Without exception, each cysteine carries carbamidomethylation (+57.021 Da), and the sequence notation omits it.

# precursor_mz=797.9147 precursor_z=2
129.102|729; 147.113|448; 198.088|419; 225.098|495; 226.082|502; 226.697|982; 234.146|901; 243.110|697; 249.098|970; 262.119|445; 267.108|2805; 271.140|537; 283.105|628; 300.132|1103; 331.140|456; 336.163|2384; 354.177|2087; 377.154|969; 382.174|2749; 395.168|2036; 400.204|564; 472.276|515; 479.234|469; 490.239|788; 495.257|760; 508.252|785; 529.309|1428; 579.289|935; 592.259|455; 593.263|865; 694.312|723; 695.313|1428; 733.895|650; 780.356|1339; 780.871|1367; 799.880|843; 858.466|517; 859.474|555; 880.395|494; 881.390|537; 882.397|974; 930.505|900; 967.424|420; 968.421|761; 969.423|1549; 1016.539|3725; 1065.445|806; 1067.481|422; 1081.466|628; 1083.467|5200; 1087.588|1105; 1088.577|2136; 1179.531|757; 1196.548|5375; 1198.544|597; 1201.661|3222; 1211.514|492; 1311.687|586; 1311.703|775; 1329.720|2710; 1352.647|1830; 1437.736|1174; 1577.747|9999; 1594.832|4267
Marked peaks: {"249.098": "b2-H2O", "267.108": "b2", "377.154": "b3-H2O", "395.168": "b3", "490.239": "b4-H2O", "508.252": "b4", "529.309": "y5", "579.289": "b5", "858.466": "y8", "859.474": "y8 isotope", "1016.539": "y10", "1311.687": "y13-NH3"}
ID: EHQLASASELPLGSR
Confidence: fairly confident
Also possible: nothing close
Molecular formula: C67H111N21O24; Explained intensity: 18%; Taxon: Homo sapiens; Measured neutral mass: 1593.815 Da; Order not fixed by the main ion series: E1-H2, S6-A7, S8-L10, P11-R15

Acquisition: Taxon: Homo sapiens. Sample conditions: material: cell lysate immunoprecipitate; genotype: USP20-Flag overexpression; treatment: anti-Flag (USP20-Flag) pull-down. The peptides result from digestion with trypsin. Spectra were acquired on Orbitrap Exploris 480. Where isotope peaks gave a fragment's charge, it was converted to its singly charged m/z.